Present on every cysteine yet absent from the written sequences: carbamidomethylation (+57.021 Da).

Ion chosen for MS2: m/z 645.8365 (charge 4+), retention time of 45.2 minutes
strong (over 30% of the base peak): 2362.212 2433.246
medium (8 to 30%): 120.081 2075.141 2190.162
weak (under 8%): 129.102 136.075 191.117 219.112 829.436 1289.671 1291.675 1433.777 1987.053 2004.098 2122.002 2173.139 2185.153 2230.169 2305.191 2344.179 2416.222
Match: FAGDDAPRAVFPSIVGRPRHQGVM
Confidence: strong
Next best: -
Modified residues: none
Molecular formula: C114H178N36O31S
Mass error: -0.4 ppm
Explained intensity: 88%
Bond coverage: 7 of 23
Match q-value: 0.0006
Observed mass: 2579.317 Da
Stretches of unproven order: P7-F11, P12-M24
Marked peaks: 1433.777 -> y13+ | 2004.098 -> y18+ | 2075.141 -> y19+ | 2190.162 -> y20+ | 2305.191 -> y21+ | 2362.212 -> y22+ | 2433.246 -> y23+ | 219.112 -> b2+ | 2173.139 -> y20-NH3+ | 2416.222 -> y23-NH3+ | 191.117 -> a2+ | 120.081 -> imm F

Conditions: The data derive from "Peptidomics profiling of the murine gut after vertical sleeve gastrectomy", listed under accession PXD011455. The material is from Mus musculus. Recorded for this sample: extract: 80% acetonitrile supernatant, HLB solid phase extraction, reduced and alkylated peptides. No protease step here; the peptides were measured undigested. Mass spectrometer used: Q Exactive.